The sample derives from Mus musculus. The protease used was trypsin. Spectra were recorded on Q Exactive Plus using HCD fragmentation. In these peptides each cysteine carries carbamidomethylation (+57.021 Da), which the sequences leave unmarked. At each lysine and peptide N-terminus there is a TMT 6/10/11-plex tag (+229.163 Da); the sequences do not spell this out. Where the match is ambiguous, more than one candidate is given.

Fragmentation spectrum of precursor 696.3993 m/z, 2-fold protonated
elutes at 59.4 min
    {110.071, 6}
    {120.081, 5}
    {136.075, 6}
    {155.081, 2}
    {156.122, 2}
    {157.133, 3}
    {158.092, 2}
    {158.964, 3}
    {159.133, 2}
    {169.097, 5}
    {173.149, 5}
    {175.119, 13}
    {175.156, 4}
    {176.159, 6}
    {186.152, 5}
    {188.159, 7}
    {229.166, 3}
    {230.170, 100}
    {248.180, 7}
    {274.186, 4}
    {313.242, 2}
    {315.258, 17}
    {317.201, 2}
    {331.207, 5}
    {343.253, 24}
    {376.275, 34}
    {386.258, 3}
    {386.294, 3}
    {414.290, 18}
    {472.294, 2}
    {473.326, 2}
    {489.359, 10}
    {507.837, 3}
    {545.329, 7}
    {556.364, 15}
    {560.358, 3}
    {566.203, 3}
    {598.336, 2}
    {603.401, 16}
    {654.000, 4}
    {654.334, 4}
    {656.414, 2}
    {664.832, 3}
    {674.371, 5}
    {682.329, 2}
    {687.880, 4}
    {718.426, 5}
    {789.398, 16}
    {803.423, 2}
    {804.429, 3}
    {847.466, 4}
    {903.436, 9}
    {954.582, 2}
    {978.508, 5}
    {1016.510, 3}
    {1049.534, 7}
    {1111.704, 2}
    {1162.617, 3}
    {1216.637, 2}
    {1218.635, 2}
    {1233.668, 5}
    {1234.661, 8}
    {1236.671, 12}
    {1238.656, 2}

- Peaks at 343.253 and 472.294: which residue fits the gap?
  The distance between the peaks is 129.041, which fits the residue mass of glutamate (E), 129.043.

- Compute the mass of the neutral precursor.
  Take the m/z, subtract 1.00728, multiply what remains by 2, and you get 1390.784 Da.

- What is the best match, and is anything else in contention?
  1) IEAMDLNK 85%
2) IEAMDNLK 10%
Two adjacent residues could be the other way round.

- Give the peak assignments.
  376.28 [y1+]; 603.40 [y3+]; 718.43 [y4+]; 1049.53 [y7+]; 343.25 [b1+]; 472.29 [b2+]; 674.37 [b4+]; 789.40 [b5+]; 315.26 [a1+]; 687.88 [prec-NH3++]; 230.17 [tag ion]

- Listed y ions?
  y1, y3, y4 and y7.

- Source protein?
  Olfactory receptor 6Z7 (Or6z7, Q60889), residues 269 to 276; it is shared, with other genes numbering 1.

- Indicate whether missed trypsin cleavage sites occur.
  None present.

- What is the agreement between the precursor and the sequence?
  By calculation the m/z is 696.4021, which means an error of -4.0 ppm.